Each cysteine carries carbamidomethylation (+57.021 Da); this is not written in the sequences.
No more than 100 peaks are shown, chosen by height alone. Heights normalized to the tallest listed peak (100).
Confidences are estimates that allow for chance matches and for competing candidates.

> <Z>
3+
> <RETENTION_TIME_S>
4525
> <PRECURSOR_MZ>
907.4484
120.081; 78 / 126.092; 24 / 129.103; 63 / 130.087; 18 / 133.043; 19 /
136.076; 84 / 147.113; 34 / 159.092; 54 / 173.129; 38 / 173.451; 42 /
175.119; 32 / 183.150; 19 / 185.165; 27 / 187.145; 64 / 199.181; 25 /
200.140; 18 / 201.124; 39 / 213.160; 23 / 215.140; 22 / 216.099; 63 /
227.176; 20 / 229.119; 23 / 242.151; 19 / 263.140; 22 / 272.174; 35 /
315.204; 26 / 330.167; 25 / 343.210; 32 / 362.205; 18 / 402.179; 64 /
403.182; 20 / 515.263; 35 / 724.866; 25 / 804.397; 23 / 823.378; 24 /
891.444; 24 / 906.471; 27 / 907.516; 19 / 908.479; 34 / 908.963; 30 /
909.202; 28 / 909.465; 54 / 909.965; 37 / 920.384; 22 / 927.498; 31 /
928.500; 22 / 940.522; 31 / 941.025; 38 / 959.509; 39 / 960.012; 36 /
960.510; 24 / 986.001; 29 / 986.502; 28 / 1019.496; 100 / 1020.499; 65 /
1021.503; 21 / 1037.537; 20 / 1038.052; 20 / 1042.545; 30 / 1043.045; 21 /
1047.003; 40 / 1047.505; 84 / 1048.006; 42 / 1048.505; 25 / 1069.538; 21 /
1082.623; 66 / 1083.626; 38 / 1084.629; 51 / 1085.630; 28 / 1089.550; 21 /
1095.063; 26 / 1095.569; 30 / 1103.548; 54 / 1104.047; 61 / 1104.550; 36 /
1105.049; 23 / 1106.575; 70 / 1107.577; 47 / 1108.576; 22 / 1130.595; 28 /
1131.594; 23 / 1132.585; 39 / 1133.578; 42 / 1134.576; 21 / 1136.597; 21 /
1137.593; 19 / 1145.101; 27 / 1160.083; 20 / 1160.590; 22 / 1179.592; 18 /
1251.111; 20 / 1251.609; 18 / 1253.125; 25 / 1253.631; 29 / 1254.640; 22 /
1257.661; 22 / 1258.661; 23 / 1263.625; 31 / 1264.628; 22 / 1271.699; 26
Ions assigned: 120.08: imm F, 129.10: y1-18, 130.09: y1-17, 136.08: imm Y, 147.11: y1, 159.09: imm W, 216.10: b2, 362.21: y4, 402.18: b3, 403.18: b3 13C, 515.26: b4, 1047.00: y22(2+), 1047.51: y22(2+) 13C, 1048.01: y22(2+) 13C2, 1048.51: y22(2+) 13C3, 1103.55: y23(2+), 1104.05: y23(2+) 13C, 1104.55: y23(2+) 13C2, 1105.05: y23(2+) 13C3, 1160.08: y24(2+), 1160.59: y24(2+) 13C, 1253.13: y25(2+), 1253.63: y25(2+) 13C, 1257.66: y13, 1258.66: y13 13C
Sequence: SQWIIGGDGASYDIGFGGLDHVIASGK
Estimated probability: 90%
PTMs: none; Molecular formula: C122H182N32O39; Precursor error: -0.3 ppm; Cleavages seen: 7 of 26; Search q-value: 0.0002; Precursor neutral mass: 2719.323 Da

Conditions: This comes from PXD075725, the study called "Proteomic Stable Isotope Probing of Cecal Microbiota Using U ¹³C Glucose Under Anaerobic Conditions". Proteins extracted from anaerobic cultures, FASP trypsin digestion (30 kDa filters), desalted; 1 µg peptides on XSelect CSH C18 nanoLC, 90 min gradient, Orbitrap Fusion DDA, HCD MS2 at 30,000 resolution, 5 m/z isolation window. Sample details: organism: mouse cecal microbiota; treatment: 100% U-13C glucose labelling; medium: deoxygenated M9 medium with 0.3 g/L sodium thioglycolate; setting: anaerobic incubation. The peptides come from proteins digested with trypsin. MS instrument: Orbitrap Fusion Lumos | fragmentation: HCD.